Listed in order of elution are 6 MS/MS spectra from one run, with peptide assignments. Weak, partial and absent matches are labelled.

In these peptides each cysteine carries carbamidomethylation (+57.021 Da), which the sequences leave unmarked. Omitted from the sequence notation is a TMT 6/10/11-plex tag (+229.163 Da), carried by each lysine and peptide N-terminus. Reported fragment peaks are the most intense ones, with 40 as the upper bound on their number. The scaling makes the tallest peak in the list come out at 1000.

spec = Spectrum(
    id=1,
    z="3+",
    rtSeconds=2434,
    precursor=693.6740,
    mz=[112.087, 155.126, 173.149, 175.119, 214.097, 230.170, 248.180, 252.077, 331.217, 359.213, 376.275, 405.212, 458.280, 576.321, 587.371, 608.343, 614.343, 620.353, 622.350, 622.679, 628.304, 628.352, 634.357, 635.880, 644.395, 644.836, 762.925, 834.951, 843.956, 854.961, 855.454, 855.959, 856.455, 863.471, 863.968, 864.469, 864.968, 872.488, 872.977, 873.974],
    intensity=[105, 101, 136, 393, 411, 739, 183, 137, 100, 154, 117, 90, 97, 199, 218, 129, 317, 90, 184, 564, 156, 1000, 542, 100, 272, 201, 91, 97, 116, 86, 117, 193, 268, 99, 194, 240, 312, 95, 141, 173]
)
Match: EVS(ph)QSRKPS(ph)ASER (prob. 35%); else EVS(ph)QSRKPSAS(ph)ER (prob. 25%); else EVSQS(ph)RKPS(ph)ASER (prob. 15%); else EVSQS(ph)RKPSAS(ph)ER (prob. 10%)
Localization is not certain.
Peak identities under the best match: y1 175.119 | b1 359.213 | b2 458.280 | y6-H3PO4 628.304 | a1 331.217 | R-NH3 immonium 112.087 | cleaved tag 230.170

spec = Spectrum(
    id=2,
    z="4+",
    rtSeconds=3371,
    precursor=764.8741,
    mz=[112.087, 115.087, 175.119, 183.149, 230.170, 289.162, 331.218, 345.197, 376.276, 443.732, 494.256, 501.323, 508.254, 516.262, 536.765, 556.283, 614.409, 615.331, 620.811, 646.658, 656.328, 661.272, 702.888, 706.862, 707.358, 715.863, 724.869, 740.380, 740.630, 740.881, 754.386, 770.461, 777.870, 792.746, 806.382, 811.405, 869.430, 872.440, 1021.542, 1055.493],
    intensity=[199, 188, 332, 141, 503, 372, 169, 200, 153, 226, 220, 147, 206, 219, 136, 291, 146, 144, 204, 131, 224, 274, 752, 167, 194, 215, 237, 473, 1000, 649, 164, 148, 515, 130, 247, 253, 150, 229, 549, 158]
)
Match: DGGGVRDEGPAAAGDGLGRPLGPTPSQS(ph)R (prob. 50%); else DGGGVRDEGPAAAGDGLGRPLGPTPS(ph)QSR (prob. 40%); else DGGGVRDEGPAAAGDGLGRPLGPT(ph)PSQSR (prob. 5%)
Localization is not certain.
Peak identities under the best match: y1 175.119 | b1 345.197 | b4 516.262 | b5 615.331 | b7^2 443.732 | b8^2 508.254 | b9^2 536.765 | b11^2 620.811 | b12^2 656.328 | b15^2 777.870 | b16^2 806.382 | b19^3 646.658 | y5-H3PO4 556.283 | y7-H3PO4 754.386 | y8-H3PO4 811.405 | y10-H3PO4 1021.542 | y14-H3PO4^2 702.888 | b7-NH3 869.430 | b9-NH3 1055.493 | parent-H3PO4^4 740.380 | R-NH3 immonium 112.087 | cleaved tag 230.170 | parent-H3PO4^4 M+1 740.630 | parent-H3PO4^4 M+2 740.881

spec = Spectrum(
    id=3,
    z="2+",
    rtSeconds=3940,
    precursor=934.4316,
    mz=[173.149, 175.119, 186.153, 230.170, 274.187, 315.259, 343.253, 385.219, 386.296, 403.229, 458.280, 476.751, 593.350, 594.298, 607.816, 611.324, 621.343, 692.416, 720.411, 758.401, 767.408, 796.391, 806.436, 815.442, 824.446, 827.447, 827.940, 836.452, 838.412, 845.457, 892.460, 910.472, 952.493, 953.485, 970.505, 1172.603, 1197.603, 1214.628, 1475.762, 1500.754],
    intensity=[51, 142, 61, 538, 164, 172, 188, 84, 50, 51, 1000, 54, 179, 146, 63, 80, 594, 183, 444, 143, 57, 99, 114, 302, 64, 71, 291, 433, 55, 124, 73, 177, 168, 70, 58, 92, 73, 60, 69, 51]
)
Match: LDYVPS(ph)SAS(ph)REVR (prob. 40%); else LDYVPS(ph)S(ph)ASREVR (prob. 35%); else LDYVPSS(ph)AS(ph)REVR (prob. 20%)
Localization is not certain.
Peak identities under the best match: y1 175.119 | y2 274.187 | y3 403.229 | b1 343.253 | b2 458.280 | b3 621.343 | b4 720.411 | y3-H2O 385.219 | a1 315.259 | a3 593.350 | a4 692.416 | cleaved tag 230.170

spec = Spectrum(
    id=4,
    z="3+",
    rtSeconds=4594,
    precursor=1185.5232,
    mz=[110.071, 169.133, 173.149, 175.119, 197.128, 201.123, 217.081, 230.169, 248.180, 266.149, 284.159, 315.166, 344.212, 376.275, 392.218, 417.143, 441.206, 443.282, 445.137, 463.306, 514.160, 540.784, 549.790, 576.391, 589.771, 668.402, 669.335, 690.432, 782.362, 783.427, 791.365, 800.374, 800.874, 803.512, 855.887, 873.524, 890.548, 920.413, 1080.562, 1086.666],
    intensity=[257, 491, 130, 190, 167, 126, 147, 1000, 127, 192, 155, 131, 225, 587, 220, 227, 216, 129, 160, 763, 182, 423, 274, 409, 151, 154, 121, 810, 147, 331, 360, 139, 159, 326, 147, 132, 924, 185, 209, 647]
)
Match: NVRS(ph)DISDQEEDEES(ph)EGCPVSINLSK (prob. 50%); else NVRS(ph)DIS(ph)DQEEDEESEGCPVSINLSK (prob. 45%)
Localization is not certain.
Peak identities under the best match: y1 376.275 | y2 463.306 | y3 576.391 | y4 690.432 | y5 803.512 | y6 890.548 | y8 1086.666 | b1 344.212 | b2 443.282 | b5^2 441.206 | y6-NH3 873.524 | y14-H2O^2 920.413 | b4-H3PO4 668.402 | b5-H3PO4 783.427 | b5-H3PO4^2 392.218 | b8-H3PO4^2 549.790 | b8-H2O^2 589.771 | int(PV-CO) 169.133 | int(PV) 197.128 | int(IS) 201.123 | int(PVS-H2O) 266.149 | int(PVS) 284.159 | int(SIN) 315.166 | cleaved tag 230.169

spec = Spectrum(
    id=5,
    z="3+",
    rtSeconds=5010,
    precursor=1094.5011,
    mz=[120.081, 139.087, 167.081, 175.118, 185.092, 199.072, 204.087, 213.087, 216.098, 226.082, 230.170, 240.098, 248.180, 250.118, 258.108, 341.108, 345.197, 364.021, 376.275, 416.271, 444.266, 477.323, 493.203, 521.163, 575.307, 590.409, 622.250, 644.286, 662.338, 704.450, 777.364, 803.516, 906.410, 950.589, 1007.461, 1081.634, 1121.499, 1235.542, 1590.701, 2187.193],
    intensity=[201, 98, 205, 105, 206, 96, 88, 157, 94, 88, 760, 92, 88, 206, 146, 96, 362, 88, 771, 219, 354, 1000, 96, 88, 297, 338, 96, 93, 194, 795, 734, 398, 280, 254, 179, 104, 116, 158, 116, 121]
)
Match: DVMSDETNNEETES(ph)PSQEFVNITK (prob. 70%); else DVMSDETNNEETESPS(ph)QEFVNITK (prob. 20%); else DVMSDETNNEET(ph)ESPSQEFVNITK (prob. 10%)
Localization is not certain.
Peak identities under the best match: y1 376.275 | y2 477.323 | y3 590.409 | y4 704.450 | y5 803.516 | y6 950.589 | b1 345.197 | b2 444.266 | b3 575.307 | b4 662.338 | b5 777.364 | b6 906.410 | b7 1007.461 | b8 1121.499 | b9 1235.542 | a2 416.271 | int(PS-H2O) 167.081 | int(PS) 185.092 | int(TN) 216.098 | int(QE-H2O) 240.098 | int(QE) 258.108 | F immonium 120.081 | cleaved tag 230.170

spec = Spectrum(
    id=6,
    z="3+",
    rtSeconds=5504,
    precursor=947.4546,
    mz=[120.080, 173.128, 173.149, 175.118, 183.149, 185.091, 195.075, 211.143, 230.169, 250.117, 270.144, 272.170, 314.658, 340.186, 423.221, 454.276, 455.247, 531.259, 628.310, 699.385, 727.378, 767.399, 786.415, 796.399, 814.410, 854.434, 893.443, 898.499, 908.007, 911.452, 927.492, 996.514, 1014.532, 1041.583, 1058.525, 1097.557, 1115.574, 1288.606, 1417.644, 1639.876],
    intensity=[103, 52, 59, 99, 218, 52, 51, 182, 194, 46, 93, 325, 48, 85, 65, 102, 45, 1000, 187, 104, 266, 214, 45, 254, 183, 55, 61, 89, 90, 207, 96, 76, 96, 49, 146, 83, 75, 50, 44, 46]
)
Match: EGDPVSLSTPLETEFGSPSELS(ph)PR (prob. 95%)
Modifications: phosphorylation on S22; Cleavages seen: 9 of 23
Peak identities: y1 175.118 | y2 272.170 | b3 531.259 | b4 628.310 | b5 727.378 | b6 814.410 | b7 927.492 | b8 1014.532 | b9 1115.574 | y4-H3PO4 454.276 | y7-H3PO4 767.399 | y8-H3PO4 854.434 | y9-H3PO4 911.452 | y10-H3PO4 1058.525 | y12-H3PO4 1288.606 | y13-H3PO4 1417.644 | b6-H2O 796.399 | b8-H2O 996.514 | b9-H2O 1097.557 | a5 699.385 | a6 786.415 | int(PL-CO) 183.149 | int(SP) 185.091 | int(PL) 211.143 | int(PLE) 340.186 | F immonium 120.080 | cleaved tag 230.169

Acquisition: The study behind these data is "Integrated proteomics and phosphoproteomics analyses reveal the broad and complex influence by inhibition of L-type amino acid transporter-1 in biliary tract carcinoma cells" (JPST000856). The specimen is from Homo sapiens. Digestion of the proteins employed trypsin. Run on Q Exactive.